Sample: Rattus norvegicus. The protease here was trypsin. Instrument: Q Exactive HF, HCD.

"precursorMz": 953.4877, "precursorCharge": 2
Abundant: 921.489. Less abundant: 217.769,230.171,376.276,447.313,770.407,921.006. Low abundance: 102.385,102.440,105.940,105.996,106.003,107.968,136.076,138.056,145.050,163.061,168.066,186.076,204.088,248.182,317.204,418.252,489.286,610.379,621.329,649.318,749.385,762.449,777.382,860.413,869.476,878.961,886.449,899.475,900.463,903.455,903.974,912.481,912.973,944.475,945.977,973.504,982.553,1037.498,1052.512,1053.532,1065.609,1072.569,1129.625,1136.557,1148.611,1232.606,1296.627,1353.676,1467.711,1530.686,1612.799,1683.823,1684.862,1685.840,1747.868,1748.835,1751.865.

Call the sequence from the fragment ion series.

The precursor, m/z 953.4877 with charge state 2+, has neutral mass 1904.961 Da.

y series, reading in from the C-terminus, initial value water plus a proton (19.018):
y1 376.276: +357.258 = K(+229.16)
y2 447.313: +71.037 = A
y3 610.379: +163.066 = Y
y4 770.407: +160.028 = C(+57.02)
y5 869.476: +99.069 = V
y6 982.553: +113.077 = L/I
From the last y ion to the whole peptide (MH+): 923.42 = a stretch of undetermined residues

The b-ion series, read from the N-terminus, with a start of 1.007 (one proton):
b1 317.204: +316.197 = S with the terminal +229.16
b2 418.252: +101.048 = T
b3 489.286: +71.034 = A
b4 649.318: +160.032 = C(+57.02)
b5 777.382: +128.064 = Q
b7 1037.498: +260.116 = a gap that may be L/I + M(+15.99), or P + Y (this step gives no order)
b8 1136.557: +99.059 = V
b(n) 1530.686: +394.129 = a stretch of undetermined residues
Mass difference, last b ion to MH+ minus H2O: 357.27 = K(+229.16)

The complement of y 982.553 lies 147.04 from b 777.382: M(+15.99)

The spectrum is assigned to [+229.1629]-STAC[+57.0215]QM[+15.9949]LVC[+57.0215]YAK[+229.1629], calculated mass 1904.956 Da. The ladders do not distinguish L from I.

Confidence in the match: very strong
Fragment matches:
* 376.276 = y1
* 447.313 = y2
* 610.379 = y3
* 770.407 = y4
* 869.476 = y5
* 982.553 = y6
* 317.204 = b1
* 418.252 = b2
* 489.286 = b3
* 649.318 = b4
* 777.382 = b5
* 1037.498 = b7
* 1136.557 = b8
* 1530.686 = b11
* 860.413 = b6-CH4SO
* 973.504 = b7-CH4SO
* 1072.569 = b8-CH4SO
* 1232.606 = b9-CH4SO
* 749.385 = a5
* 921.489 = parent-CH4SO++
* 944.475 = parent-H2O++
* 136.076 = immonium Y
* 230.171 = cleaved tag